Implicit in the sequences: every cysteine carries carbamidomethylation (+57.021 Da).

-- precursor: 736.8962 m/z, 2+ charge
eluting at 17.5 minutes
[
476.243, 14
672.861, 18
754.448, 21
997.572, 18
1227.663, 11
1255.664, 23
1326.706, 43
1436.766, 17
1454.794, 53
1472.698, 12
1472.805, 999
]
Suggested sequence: FRLHSIKDEEAK, 0.90
Modifications: none
Calculated mass: 1471.7783 Da
Explained intensity: 92%
Bonds covered: 4 of 11
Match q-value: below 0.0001
Observed mass: 1471.778 Da
Order not fixed by the main ion series: F1-I6, K7-D8
Labelled peaks: parent = 1472.81 | b11 = 1326.71 | b10 = 1255.66 | b6 = 754.45 | b8 = 997.57 | y4 = 476.24 | a10 = 1227.66

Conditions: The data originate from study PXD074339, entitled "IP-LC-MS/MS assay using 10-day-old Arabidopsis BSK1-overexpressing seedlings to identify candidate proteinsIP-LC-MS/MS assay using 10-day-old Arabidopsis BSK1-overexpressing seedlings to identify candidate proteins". Source organism: Arabidopsis thaliana. The protease used was trypsin. Tandem mass spectra were obtained on timsTOF Pro by means of CID fragmentation.